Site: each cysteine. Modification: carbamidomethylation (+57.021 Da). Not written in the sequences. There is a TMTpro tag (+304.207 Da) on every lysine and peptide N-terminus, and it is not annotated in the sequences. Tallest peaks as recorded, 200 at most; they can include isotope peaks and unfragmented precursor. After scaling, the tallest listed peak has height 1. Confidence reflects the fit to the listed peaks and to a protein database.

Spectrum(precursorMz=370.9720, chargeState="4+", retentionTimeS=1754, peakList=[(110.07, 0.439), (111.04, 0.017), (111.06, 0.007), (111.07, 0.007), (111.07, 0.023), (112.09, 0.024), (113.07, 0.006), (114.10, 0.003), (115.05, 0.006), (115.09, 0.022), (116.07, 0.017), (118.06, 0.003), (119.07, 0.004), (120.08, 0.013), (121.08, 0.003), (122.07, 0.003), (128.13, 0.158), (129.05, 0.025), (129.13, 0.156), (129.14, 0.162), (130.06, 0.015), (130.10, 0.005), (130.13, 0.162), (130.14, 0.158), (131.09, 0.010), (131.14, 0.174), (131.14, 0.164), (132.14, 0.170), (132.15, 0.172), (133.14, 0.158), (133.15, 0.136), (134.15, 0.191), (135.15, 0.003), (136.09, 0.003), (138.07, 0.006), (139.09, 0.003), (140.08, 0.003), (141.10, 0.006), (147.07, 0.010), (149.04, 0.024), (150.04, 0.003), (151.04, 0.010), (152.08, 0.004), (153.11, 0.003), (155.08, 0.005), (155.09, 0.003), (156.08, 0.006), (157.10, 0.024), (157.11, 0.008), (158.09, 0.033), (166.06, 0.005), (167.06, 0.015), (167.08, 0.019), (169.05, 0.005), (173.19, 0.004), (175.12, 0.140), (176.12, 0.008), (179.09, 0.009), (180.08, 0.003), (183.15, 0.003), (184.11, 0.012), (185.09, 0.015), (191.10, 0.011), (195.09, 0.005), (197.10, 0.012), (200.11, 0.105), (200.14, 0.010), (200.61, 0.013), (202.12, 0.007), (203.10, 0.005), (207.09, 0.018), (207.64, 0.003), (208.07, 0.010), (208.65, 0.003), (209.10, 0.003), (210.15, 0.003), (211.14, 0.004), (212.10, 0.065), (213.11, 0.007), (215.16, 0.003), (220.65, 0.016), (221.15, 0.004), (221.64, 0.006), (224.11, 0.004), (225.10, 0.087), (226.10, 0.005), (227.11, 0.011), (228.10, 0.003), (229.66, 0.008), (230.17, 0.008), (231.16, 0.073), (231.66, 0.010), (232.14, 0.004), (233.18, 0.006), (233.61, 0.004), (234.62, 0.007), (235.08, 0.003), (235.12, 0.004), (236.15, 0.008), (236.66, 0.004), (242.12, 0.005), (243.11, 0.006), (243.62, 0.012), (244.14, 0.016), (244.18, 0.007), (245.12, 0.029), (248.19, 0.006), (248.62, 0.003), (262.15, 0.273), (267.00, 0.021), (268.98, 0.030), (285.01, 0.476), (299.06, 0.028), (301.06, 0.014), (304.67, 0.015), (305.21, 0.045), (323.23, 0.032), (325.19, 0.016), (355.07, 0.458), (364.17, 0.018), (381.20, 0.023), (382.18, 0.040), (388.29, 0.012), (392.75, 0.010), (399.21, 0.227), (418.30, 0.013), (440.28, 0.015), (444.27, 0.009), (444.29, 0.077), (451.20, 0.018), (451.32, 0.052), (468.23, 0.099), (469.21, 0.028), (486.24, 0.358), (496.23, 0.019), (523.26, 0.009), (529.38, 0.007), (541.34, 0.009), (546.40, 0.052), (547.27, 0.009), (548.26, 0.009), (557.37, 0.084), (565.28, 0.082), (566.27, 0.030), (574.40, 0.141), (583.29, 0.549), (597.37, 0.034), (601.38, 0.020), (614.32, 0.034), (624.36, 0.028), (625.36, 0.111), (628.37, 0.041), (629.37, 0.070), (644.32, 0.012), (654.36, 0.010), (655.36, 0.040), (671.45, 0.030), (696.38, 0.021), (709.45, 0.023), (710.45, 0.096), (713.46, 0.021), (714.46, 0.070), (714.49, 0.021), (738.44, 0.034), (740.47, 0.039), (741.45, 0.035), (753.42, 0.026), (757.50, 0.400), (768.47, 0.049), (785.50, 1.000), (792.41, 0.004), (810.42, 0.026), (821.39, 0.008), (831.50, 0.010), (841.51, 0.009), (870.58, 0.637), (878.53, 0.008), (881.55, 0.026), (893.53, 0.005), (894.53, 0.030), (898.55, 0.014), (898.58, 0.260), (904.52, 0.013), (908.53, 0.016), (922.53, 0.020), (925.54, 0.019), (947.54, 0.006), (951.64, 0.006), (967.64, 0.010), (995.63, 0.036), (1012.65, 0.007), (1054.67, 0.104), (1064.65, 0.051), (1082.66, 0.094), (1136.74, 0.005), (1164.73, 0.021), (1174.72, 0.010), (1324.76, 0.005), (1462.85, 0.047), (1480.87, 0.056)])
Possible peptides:
1. RLPNLPSHSR (prob. 0.99)
Monoisotopic mass: 1479.8595 Da; Error: -0.4 ppm; Share of listed intensity explained: 74%; Backbone bonds with an ion: 9 of 9; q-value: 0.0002; Measured neutral mass: 1479.859 Da; Residues the ladder does not order: none
Ions assigned: [(110.07, "Imm-H"), (112.09, "Imm-R-NH3"), (128.13, "reporter"), (129.13, "reporter"), (129.14, "reporter"), (130.13, "reporter"), (130.14, "reporter"), (131.14, "reporter"), (131.14, "reporter"), (132.14, "reporter"), (132.15, "reporter"), (133.14, "reporter"), (133.15, "reporter"), (134.15, "reporter"), (135.15, "reporter"), (157.10, "int(PS-CO)"), (157.11, "y1-H2O"), (158.09, "y1-NH3"), (167.08, "int(PS-H2O)"), (175.12, "y1"), (176.12, "y1 isotope"), (183.15, "int(LP-CO)"), (184.11, "int(PN-CO)"), (185.09, "int(PS)"), (191.10, "y3-H2O^2"), (197.10, "int(SH-CO)"), (200.11, "y3^2"), (200.61, "y3^2 isotope"), (207.09, "int(SH-H2O)"), (211.14, "int(LP)"), (212.10, "int(PN)"), (213.11, "int(PN) isotope"), (225.10, "int(SH)"), (226.10, "int(SH) isotope"), (231.16, "b1^2"), (231.66, "b1^2 isotope"), (234.62, "y4-H2O^2"), (235.12, "y4-H2O^2 isotope"), (243.62, "y4^2"), (244.14, "y2-H2O"), (245.12, "y2-NH3"), (262.15, "y2"), (305.21, "intact tag"), (325.19, "int(LPN)"), (381.20, "y3-H2O"), (382.18, "y3-NH3"), (399.21, "y3"), (468.23, "y4-H2O"), (469.21, "y4-NH3"), (486.24, "y4"), (546.40, "a2"), (557.37, "b2-NH3"), (565.28, "y5-H2O"), (566.27, "y5-NH3"), (574.40, "b2"), (583.29, "y5"), (671.45, "b3"), (696.38, "y6"), (757.50, "a4"), (768.47, "b4-NH3"), (785.50, "b4"), (792.41, "y7-H2O"), (810.42, "y7"), (870.58, "a5"), (881.55, "b5-NH3"), (898.58, "b5"), (967.64, "a6"), (995.63, "b6"), (1054.67, "a7"), (1064.65, "b7-H2O"), (1082.66, "b7"), (1480.87, "p")]

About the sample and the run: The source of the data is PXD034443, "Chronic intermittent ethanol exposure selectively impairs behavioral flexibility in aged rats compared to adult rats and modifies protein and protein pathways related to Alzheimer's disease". The sample was prepared from Rattus norvegicus. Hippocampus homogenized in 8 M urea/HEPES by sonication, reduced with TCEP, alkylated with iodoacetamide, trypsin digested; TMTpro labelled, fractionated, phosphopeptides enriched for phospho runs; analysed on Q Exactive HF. The sample: material: hippocampus; time: aged (70 weeks old at start); tmt mix: ethanol gavage and water gavage rats; fraction: 10. The proteins were cleaved with trypsin. Spectra were acquired on Q Exactive HF.